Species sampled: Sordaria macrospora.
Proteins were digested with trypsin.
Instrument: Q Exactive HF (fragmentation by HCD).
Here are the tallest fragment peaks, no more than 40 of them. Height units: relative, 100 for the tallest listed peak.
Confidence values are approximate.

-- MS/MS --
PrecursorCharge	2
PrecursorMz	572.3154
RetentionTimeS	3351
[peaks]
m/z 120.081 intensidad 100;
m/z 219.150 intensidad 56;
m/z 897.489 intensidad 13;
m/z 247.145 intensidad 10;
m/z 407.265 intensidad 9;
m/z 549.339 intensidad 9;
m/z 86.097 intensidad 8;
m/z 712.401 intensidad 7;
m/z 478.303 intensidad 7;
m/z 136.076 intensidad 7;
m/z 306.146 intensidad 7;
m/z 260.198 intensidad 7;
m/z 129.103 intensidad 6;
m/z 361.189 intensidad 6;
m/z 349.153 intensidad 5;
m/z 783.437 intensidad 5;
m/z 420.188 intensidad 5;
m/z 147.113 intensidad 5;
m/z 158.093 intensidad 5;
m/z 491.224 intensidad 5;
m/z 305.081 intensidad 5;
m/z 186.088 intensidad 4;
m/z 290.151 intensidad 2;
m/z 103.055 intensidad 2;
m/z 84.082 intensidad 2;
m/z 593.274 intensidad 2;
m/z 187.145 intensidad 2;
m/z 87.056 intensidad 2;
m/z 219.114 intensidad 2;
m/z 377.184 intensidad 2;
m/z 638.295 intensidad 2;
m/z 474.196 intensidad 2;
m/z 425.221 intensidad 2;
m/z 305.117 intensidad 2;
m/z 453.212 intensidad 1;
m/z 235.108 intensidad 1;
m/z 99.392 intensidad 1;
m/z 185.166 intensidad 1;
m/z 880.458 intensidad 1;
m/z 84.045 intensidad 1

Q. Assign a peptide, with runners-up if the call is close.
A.
- FVNAYAAFLK	confident

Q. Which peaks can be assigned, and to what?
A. 147.113 -> y1+ | 260.198 -> y2+ | 407.265 -> y3+ | 478.303 -> y4+ | 549.339 -> y5+ | 712.401 -> y6+ | 783.437 -> y7+ | 897.489 -> y8+ | 247.145 -> b2+ | 361.189 -> b3+ | 129.103 -> y1-H2O+ | 880.458 -> y8-NH3+ | 219.150 -> a2+ | 158.093 -> internal-NA-CO | 186.088 -> internal-NA | 219.114 -> internal-AF | 235.108 -> internal-AY | 290.151 -> internal-AAF | 306.146 -> internal-AYA | 349.153 -> internal-NAY | 377.184 -> internal-AYAA | 420.188 -> internal-NAYA | 453.212 -> internal-YAAF | 84.082 -> imm K-NH3 | 86.097 -> imm L/I | 87.056 -> imm N | 120.081 -> imm F | 136.076 -> imm Y

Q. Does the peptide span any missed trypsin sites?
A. No missed cleavages.